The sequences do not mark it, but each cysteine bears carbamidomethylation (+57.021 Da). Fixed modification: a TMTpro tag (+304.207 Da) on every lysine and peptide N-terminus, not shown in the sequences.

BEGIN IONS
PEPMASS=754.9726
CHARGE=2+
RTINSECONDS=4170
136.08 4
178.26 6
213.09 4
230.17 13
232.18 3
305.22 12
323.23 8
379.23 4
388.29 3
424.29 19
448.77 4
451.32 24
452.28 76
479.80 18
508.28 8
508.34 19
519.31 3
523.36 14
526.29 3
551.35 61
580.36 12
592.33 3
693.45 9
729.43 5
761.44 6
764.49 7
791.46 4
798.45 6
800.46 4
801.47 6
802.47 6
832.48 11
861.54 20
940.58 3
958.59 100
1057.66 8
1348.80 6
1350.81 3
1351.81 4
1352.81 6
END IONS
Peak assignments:
m/z 451.32: y1 +K
m/z 580.36: y2 +E
m/z 693.45: y3 +L
m/z 764.49: y4 +A
m/z 861.54: y5 +P
m/z 958.59: y6 +P
m/z 479.80: y6(2+)
m/z 1057.66: y7 +V
m/z 452.28: b1 +F
m/z 551.35: b2 +V
m/z 940.58: y6-18
m/z 424.29: a1
m/z 523.36: a2
m/z 379.23: internal-PPAL
m/z 508.28: internal-PPALE
m/z 305.22: intact tag
Plausible peptides: {"FVPPALEK": 0.99}
PTMs: only the fixed ones | Elemental formula: C60[13C]14H119N11[15N]4O17 | Monoisotopic mass: 1507.9259 Da | Bonds covered: 7 of 7 | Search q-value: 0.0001 | Protein: NAD(P)H-hydrate epimerase (Naxe, Q8K4Z3) | Location: 256-263 | Species: Mus musculus | Measured neutral mass: 1507.931 Da

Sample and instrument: Source organism: Mus musculus. Recorded for this sample: material: heart. Digest: trypsin. Precursors were fragmented using HCD; instrument: Orbitrap Fusion Lumos.